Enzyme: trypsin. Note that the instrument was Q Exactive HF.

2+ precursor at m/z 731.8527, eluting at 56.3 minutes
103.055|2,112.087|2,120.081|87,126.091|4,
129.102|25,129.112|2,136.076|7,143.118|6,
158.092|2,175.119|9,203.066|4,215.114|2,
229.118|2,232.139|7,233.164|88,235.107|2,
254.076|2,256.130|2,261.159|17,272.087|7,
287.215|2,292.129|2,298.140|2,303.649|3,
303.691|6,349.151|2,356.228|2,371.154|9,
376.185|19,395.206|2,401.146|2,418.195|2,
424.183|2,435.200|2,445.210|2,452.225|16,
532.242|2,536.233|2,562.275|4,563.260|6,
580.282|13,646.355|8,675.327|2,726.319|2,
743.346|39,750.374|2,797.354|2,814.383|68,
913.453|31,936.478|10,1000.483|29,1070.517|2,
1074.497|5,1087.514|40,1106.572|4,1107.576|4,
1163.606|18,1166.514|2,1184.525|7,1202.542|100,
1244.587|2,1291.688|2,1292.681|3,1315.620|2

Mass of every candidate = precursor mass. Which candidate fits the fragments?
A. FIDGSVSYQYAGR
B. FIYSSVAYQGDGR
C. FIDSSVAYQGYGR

Best fit: C

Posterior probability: 99%
Explained peaks:
112.087 Imm-R-NH3
120.081 Imm-F
129.112 Imm-R
136.076 Imm-Y
158.092 y1-NH3
175.119 y1
203.066 DS internal
215.114 y2-NH3
229.118 ID internal
232.139 y2
233.164 a2
235.107 AY internal
261.159 b2
292.129 YQ internal
349.151 YQG internal
376.185 b3
395.206 y3
435.200 y4-NH3
445.210 b4-H2O
452.225 y4
532.242 b5-H2O
563.260 y5-NH3
580.282 y5
726.319 y6-NH3
743.346 y6
797.354 y7-NH3
814.383 y7
913.453 y8
1000.483 y9
1087.514 y10
1184.525 y11-H2O
1202.542 y11
1315.620 y12